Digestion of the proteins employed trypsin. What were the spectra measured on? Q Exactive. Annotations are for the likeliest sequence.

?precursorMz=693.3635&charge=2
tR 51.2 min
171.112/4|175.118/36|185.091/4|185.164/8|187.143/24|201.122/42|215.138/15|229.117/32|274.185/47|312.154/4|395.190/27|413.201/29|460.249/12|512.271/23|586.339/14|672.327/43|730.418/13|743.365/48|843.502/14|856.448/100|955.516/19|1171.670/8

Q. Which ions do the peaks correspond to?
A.
y1 175.118
int. IT-CO 187.143
a2 201.122
int. IT 215.138
b2 229.117
y2 274.185
b3-H2O 312.154
b4-H2O 413.201
y4 460.249
b5-H2O 512.271
y6 672.327
y7 743.365
y8 856.448
y9 955.516

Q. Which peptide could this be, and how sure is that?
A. {"DITTVIAPDADVR": "confident"}

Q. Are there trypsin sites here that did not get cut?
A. It has none.

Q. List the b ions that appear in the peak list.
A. b2.